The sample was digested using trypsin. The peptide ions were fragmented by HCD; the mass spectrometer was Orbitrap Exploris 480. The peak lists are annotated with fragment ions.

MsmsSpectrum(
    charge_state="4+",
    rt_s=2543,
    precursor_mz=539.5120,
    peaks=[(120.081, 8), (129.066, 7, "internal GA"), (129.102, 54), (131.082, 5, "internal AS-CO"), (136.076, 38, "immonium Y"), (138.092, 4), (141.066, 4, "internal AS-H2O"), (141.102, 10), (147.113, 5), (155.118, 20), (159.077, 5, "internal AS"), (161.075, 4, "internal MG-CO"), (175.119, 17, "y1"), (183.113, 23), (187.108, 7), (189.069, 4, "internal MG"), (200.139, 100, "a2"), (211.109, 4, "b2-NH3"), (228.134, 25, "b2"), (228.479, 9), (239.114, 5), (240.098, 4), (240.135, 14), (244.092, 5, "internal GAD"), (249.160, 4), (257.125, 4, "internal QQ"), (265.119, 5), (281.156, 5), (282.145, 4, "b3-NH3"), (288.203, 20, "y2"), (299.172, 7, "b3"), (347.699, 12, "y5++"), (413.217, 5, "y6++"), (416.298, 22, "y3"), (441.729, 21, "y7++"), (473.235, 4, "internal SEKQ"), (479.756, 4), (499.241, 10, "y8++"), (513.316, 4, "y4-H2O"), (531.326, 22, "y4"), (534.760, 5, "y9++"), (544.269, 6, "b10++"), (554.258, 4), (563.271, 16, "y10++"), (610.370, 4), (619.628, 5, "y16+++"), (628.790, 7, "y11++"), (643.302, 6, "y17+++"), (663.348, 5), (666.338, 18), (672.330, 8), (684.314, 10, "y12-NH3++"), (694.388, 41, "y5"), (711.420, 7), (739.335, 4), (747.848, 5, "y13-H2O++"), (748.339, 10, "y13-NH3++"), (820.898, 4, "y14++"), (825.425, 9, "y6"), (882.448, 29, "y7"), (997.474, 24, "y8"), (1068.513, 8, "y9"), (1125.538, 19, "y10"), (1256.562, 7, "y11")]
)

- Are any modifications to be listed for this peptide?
  No modifications to list.

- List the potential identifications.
  NLASEKQQMGADGMYDKLR [0.99]

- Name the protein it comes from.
  Paired box protein Pax-6 (PAX6, P26367), residues 129 to 147.

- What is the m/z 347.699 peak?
  The ion y5++ accounts for m/z 347.699: the last 5 residues (YDKLR), charge 2+.

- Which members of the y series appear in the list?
  y1, y2, y3, y4, y5, y6, y7, y8, y9, y10, y11, y14, y16 and y17.

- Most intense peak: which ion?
  m/z 200.139: a2, the first 2 residues (NL), charge 1+, minus CO.